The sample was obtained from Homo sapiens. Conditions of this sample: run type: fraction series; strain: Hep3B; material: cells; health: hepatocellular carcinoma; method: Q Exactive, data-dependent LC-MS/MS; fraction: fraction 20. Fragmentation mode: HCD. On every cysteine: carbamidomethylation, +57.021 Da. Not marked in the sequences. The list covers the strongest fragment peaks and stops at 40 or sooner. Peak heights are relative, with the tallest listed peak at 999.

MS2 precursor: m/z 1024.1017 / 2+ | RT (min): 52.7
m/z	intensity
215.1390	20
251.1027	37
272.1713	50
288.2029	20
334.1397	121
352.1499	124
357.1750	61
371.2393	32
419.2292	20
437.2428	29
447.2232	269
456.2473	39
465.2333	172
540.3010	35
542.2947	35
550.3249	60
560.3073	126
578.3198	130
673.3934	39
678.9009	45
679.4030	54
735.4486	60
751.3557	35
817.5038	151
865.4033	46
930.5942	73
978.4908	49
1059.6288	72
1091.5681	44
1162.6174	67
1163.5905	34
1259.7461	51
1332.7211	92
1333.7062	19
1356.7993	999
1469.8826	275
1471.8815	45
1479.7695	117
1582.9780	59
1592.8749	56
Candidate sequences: {"SYTLILPSLELPVLHVPR": 0.99}
PTMs: none | Elemental formula: C97H159N23O25 | Calculated mass: 2046.1877 Da | Precursor error: +0.5 ppm | Species: Homo sapiens | Stretches of unproven order: S1-Y2, S8-L9, P12-H15, P17-R18
Annotated peaks: {"y12": 1356.7993, "y13": 1469.8826, "b4-H2O": 447.2232, "b4": 465.2333, "y7": 817.5038, "b5": 578.3198, "b5-H2O": 560.3073, "b3": 352.1499, "b3-H2O": 334.1397, "y8": 930.5942, "y9": 1059.6288, "a5": 550.3249, "y13 2+": 735.4486, "y14": 1582.9780, "y12 2+ 13C": 679.4030, "y11": 1259.7461, "y2": 272.1713, "y12 2+": 678.9009, "b6-H2O": 673.3934, "b2": 251.1027, "internal PSLEL": 540.3010, "y3": 371.2393, "internal TL": 215.1390}